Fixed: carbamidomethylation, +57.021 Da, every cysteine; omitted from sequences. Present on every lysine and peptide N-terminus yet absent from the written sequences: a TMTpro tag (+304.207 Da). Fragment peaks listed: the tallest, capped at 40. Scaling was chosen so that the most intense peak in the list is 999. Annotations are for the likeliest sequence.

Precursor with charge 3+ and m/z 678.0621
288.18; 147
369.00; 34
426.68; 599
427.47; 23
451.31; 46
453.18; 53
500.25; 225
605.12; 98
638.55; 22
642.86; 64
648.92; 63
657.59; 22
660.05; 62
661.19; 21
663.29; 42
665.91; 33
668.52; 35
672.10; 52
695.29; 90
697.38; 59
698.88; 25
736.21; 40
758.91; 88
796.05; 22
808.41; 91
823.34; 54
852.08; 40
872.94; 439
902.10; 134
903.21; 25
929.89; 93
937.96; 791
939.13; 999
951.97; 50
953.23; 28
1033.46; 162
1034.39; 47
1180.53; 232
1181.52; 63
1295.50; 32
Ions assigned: 288.18 -> y2 | 736.21 -> y6 | 823.34 -> y7 | 1033.46 -> y9 | 1180.53 -> y10 | 1295.50 -> y11 | 426.68 -> b2(2+) | 500.25 -> b3(2+) | 605.12 -> b5(2+) | 758.91 -> b8(2+) | 808.41 -> b9(2+) | 872.94 -> b10(2+) | 929.89 -> b11(2+) | 668.52 -> b7-18(2+) | 672.10 -> precursor-18(3+) | 1034.39 -> y9 13C | 1181.52 -> y10 13C
Ranking:
#1 KDFPLSGYVELR (firm, 99%)
Mods: only the fixed ones
Molecular formula: C82[13C]14H152N18[15N]4O25
Calculated monoisotopic mass: 2031.1650 Da
Error: -0.3 ppm
Protein: NADH dehydrogenase [ubiquinone] iron-sulfur protein 3, mitochondrial (NDUFS3, O75489)
Location: 200-211
Organism: Homo sapiens
Observed mass: 2031.164 Da

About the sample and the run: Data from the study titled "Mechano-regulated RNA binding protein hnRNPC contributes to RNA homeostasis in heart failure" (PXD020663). Organism: Homo sapiens. The sample was digested using trypsin. For these measurements the instrument was Orbitrap Fusion Lumos and fragmentation was done by CID. Fragment m/z values are accurate only to about 0.5.